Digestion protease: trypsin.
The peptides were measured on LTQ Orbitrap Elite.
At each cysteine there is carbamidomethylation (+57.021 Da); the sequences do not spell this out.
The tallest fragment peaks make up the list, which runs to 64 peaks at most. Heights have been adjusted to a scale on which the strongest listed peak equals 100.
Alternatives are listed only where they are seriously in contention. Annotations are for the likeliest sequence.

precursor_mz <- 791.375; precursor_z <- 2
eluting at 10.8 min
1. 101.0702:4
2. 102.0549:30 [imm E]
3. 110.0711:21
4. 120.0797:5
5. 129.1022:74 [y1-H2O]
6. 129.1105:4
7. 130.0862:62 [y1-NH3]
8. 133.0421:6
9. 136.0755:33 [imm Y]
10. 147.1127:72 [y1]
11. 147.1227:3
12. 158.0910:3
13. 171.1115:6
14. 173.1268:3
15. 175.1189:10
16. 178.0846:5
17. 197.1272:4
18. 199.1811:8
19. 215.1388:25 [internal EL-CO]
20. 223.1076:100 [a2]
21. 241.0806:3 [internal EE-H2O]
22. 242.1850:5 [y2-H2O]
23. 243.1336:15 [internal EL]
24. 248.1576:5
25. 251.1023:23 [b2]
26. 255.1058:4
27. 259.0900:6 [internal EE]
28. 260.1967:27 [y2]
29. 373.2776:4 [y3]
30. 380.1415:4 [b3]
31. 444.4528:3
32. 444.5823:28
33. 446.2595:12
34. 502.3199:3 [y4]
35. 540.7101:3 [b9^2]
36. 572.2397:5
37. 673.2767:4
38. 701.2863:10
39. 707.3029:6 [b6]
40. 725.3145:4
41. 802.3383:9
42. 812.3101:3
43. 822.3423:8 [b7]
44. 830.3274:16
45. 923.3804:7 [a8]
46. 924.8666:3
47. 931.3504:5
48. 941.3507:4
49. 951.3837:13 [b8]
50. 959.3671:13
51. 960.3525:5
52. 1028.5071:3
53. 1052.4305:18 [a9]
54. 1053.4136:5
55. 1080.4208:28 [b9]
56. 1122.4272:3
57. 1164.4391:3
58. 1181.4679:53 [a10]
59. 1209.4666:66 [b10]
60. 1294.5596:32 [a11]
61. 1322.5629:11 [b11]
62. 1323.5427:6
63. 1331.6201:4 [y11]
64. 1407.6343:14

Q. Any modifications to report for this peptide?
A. No, none.

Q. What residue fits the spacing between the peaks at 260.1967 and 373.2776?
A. Difference 113.0809, in line with leucine or isoleucine (L/I) (residue mass 113.0841).

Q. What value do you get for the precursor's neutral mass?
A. The expression (m/z − 1.00728) × 2 evaluates to 1580.735 Da.

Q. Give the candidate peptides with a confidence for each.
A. SYEGNRDEEELLK
Probability: 99%
Other possibilities: none close